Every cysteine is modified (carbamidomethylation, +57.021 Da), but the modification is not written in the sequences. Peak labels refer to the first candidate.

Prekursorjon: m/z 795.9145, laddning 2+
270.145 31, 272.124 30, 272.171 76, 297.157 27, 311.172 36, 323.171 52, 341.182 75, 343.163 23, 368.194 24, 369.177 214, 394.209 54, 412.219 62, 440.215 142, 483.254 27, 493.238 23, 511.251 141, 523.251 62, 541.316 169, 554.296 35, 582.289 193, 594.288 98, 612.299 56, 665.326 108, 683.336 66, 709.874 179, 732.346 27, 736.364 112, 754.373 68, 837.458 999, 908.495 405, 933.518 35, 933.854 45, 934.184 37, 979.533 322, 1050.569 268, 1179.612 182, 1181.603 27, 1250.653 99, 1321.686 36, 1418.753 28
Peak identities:
y8 837.458
y9 908.495
y10 979.533
y11 1050.569
int PAAE 369.177
y12 1179.612
y15^2 709.874
int PAAEA 440.215
int PAAEAA 511.251
b9-H2O 736.364
b8-H2O 665.326
y13 1250.653
b7-H2O 594.288
y2 272.171
b4 341.182
b9 754.373
b8 683.336
b5 412.219
b6-H2O 523.251
b7 612.299
b5-H2O 394.209
b4-H2O 323.171
y14 1321.686
int APAA 311.172
b3 270.145
int AAE 272.124
int PAQ 297.157
int APAQ 368.194
int AAEA 343.163
Peptide call: TAPAAEAAAPAQPATPR (confident, 99%)
Chemical formula: C68H111N21O23 | Theoretical neutral mass: 1589.8162 Da | Error: -1.1 ppm | Explained intensity: 86% | Bond coverage: 9 of 16 | Protein match: Ribosomal protein S1 family protein (MXAN_3559, Q1D6H1) | Protein positions: 421-437 | Stretches of unproven order: T1-A2, P10-T15, P16-R17

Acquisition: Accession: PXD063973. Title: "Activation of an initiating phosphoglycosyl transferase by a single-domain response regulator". organism=Myxococcus xanthus DK 1622. Experimental condition: strain: DK1622 background; material: cells. Proteins were proteolysed with trypsin. The fragmentation method was HCD, and the measurements were made on Orbitrap Exploris 480.